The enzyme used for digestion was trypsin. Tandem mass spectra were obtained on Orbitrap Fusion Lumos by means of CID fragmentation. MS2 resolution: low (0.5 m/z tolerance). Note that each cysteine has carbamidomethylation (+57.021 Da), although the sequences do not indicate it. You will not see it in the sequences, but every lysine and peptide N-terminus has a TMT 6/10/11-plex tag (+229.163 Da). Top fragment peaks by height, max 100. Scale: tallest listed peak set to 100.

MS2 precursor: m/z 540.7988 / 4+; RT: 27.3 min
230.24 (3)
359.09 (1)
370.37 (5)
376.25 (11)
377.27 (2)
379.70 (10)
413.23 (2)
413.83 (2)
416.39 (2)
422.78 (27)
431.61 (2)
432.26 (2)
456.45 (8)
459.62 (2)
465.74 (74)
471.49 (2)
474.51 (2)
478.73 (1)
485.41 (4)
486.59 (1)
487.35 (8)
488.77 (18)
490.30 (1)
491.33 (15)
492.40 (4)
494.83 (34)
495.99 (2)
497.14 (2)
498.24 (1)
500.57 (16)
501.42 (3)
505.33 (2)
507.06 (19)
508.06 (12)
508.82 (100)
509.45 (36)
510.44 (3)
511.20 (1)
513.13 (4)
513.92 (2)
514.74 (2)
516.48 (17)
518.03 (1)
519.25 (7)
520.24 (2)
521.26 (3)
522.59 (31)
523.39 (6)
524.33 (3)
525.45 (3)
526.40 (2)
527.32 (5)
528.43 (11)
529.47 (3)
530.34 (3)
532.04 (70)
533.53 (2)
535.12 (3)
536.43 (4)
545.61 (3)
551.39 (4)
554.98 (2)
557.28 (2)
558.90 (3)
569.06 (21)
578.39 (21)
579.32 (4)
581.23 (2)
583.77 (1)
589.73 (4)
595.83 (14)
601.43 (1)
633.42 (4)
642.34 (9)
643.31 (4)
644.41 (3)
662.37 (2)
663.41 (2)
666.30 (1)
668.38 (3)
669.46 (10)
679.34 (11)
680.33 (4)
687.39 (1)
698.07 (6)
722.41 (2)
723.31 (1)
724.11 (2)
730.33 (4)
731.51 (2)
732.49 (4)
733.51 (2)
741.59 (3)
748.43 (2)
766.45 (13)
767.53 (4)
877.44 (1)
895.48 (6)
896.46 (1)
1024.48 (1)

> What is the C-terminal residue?
Lysine (K)

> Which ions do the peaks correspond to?
y1	376.25
y2	491.33
y3	578.39
y4	679.34
y5	766.45
y6	895.48
y9^3	507.06
b2	416.39
b4	642.34
b5^2	500.57
b6^2	569.06
b6^3	379.70
b7^2	633.42
b7^3	422.78
b8^2	698.07
b8^3	465.74
b9^2	741.59
b9^3	494.83
b10^3	528.43
b12^3	595.83
a3	485.41
y1 M+1	377.27
y2 M+1	492.40
y3 M+1	579.32
b4 M+1	643.31
y4 M+1	680.33
y5 M+1	767.53
y6 M+1	896.46

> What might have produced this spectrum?
VSPEKHEESTSDK
Confidence: confident, 99%

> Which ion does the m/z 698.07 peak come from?
m/z 698.07, ion b8^2, the first 8 residues (VSPEKHEE), charge 2+.

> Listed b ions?
b2, b4, b5, b6, b7, b8, b9, b10 and b12.

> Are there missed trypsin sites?
The count is 1, after K5.

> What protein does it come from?
Lysophosphatidylcholine acyltransferase 2 (LPCAT2, Q7L5N7), residues 529 to 541.